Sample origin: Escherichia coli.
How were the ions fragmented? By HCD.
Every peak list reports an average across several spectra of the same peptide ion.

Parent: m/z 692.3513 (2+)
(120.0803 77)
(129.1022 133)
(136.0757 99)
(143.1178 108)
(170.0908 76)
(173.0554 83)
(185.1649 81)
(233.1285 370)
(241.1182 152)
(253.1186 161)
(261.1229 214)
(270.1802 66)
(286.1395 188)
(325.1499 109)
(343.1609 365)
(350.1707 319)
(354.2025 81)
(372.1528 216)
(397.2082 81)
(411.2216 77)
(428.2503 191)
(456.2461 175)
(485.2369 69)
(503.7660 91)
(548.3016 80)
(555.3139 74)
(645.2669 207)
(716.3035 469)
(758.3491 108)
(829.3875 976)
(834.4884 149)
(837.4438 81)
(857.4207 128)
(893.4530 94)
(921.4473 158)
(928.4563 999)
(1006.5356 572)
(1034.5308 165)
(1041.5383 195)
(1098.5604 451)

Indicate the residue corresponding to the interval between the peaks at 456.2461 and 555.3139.
The distance between the peaks is 99.0678, which fits the residue mass of valine (V), 99.0684.

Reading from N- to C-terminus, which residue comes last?
A (alanine).

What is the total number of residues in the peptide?
The peptide has 13 residues.

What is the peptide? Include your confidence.
GDLGLVIAC[+57.0215]LPYA with a sodium ion in place of a proton (+21.982 Da); the site is not settled - 0.99

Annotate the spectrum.
928.4563 is y8+ | 829.3875 is y7+ | 716.3035 is y6+ | 1098.5604 is y10+ | 233.1285 is PY-CO internal | 343.1609 is b4+ | 372.1528 is y3+ | 261.1229 is PY internal | 645.2669 is y5+ | 1041.5383 is y9+ | 428.2503 is a5+ | 286.1395 is b3+ | 456.2461 is b5+ | 325.1499 is b4-H2O+ | 136.0757 is immonium Y | 173.0554 is b2+ | 555.3139 is b6+ | 485.2369 is y4+ | 270.1802 is GLV internal

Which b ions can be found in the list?
b2, b3, b4, b5 and b6.

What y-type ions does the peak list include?
y3, y4, y5, y6, y7, y8, y9 and y10.

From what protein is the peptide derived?
Large ribosomal subunit protein bL35 (rpmI, P0A7Q1), residues 53 to 65.

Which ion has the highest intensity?
The identity of the m/z 928.4563 peak is y8+: the last 8 residues (VIACLPYA), charge 1+.